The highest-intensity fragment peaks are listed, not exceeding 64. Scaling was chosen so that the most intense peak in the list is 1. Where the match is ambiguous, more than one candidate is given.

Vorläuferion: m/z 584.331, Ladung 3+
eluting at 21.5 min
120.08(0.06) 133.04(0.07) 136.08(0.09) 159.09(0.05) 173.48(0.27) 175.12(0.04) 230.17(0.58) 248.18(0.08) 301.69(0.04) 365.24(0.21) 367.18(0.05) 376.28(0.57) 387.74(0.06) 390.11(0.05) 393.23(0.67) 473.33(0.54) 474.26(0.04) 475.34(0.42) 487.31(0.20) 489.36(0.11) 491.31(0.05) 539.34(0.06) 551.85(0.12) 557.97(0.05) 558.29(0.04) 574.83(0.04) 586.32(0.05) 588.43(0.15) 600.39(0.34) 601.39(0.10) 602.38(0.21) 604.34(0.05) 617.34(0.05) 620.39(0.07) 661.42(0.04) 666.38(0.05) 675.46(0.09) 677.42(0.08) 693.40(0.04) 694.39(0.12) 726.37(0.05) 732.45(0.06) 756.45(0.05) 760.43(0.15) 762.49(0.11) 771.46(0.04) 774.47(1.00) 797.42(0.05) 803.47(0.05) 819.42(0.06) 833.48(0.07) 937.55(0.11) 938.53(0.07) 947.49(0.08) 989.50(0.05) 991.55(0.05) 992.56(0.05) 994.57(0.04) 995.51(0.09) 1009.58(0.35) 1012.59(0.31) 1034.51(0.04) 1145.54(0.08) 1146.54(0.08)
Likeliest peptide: (tmt)-GTVLC(cam)NDSSLVK(tmt) (0.99)
PTMs: a TMT 6/10/11-plex tag on the N-terminus, carbamidomethylation on C5 and a TMT 6/10/11-plex tag on K12; Elemental formula: C69[13C]8H133N17[15N]2O24S; Calculated mass: 1749.9701 Da; Share of listed intensity explained: 32%; Cleavages seen: 8 of 11; Protein match: Sodium/potassium exporting P-type ATPase 1 (CHLRE_09g410050v5, A0A2K3DFK1); Protein positions: 468-479; Order taken from the database: G1-V3, N6-D7
Matched peaks:
- 376.28: y(1)
- 475.34: y(2)
- 588.43: y(3)
- 675.46: y(4)
- 762.49: y(5)
- 487.31: b(3)
- 600.39: b(4)
- 760.43: b(5)
- 989.50: b(7)
- 1145.54: b(9)-H2O
- 1146.54: b(9)-NH3
- 390.11: int. C(cam)ND
- 133.04: imm(C(cam))
- 230.17: whole tag

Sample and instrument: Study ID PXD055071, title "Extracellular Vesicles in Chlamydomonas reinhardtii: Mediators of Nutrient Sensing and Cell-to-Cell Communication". Material from Chlamydomonas reinhardtii was analysed. Experimental condition: material: extracellular vesicles from culture medium. Proteolytic enzyme: trypsin. Instrument: Orbitrap Fusion, HCD.